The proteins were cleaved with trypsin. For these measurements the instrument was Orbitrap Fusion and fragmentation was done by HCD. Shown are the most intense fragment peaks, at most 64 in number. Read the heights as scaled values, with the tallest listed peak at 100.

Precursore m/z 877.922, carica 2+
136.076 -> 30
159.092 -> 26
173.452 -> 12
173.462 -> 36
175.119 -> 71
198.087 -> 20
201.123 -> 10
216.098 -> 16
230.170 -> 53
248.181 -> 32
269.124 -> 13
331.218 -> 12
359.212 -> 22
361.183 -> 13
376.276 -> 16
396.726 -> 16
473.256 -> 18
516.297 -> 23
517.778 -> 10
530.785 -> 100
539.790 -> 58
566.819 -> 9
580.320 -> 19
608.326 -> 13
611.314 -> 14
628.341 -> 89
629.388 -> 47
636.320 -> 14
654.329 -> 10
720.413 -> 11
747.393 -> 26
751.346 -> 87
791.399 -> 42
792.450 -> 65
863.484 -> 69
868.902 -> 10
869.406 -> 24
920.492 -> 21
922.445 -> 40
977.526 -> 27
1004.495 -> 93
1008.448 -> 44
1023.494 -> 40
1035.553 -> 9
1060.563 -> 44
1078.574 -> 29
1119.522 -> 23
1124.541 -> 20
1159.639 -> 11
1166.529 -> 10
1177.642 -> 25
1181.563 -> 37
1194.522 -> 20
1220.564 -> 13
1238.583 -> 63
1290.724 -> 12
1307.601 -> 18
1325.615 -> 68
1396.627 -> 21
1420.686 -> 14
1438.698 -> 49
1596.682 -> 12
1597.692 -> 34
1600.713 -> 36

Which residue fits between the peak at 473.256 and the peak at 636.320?
The residue matching the gap of 163.064 is tyrosine (Y), residue mass 163.063.

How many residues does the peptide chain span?
It has 11 residues.

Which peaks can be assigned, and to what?
m/z 1004.495: y7
m/z 751.346: b4
m/z 175.119: y1
m/z 230.170: intact tag
m/z 1008.448: b6
m/z 136.076: Imm-Y
m/z 159.092: Imm-W
m/z 747.393: y5
m/z 869.406: prec-NH3++
m/z 1119.522: y8
m/z 359.212: b1
m/z 1396.627: y10
m/z 1194.522: b7
m/z 473.256: b2
m/z 636.320: b3
m/z 608.326: a3
m/z 331.218: a1
m/z 1166.529: a7

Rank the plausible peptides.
{"(+229.16)-ENYN(+0.98)QEWWSLR": 0.99}

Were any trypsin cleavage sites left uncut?
There are none.

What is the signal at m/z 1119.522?
That peak, m/z 1119.522, is y8: the last 8 residues (NQEWWSLR), charge 1+.